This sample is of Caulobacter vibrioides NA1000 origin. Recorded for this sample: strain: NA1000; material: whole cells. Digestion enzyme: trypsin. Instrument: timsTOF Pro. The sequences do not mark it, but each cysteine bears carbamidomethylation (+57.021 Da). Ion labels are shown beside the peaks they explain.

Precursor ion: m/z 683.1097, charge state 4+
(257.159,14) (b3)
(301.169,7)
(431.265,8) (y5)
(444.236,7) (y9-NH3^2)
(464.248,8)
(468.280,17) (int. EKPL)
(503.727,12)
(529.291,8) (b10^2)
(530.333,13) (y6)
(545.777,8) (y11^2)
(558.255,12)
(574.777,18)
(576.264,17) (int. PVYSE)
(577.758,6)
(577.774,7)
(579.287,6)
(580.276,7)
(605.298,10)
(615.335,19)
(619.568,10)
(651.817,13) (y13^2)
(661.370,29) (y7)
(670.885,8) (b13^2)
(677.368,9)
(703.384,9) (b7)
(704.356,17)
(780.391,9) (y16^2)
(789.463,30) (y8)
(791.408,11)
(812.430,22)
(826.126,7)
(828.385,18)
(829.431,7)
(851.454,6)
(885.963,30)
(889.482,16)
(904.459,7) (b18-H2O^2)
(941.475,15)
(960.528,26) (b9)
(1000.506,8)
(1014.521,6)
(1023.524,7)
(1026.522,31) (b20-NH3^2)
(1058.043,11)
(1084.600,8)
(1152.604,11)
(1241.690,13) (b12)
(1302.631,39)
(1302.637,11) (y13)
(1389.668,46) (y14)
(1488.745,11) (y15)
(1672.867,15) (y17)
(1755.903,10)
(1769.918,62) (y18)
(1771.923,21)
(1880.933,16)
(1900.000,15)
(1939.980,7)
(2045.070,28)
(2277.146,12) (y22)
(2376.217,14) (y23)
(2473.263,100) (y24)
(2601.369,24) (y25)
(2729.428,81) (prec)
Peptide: AGKPVYSEKPLAVSPDDADKMVAAAAK
Match confidence: 99%
Mods: none
Molecular formula: C120H197N31O39S
Calculated monoisotopic mass: 2728.4106 Da
Precursor mass error: -0.3 ppm
Bonds covered: 16 of 26
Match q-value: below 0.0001
Measured neutral mass: 2728.410 Da
Residues the ladder does not order: A1-G2, Y6-S7, E8-K9, P15-D16, D17-D19, A23-K27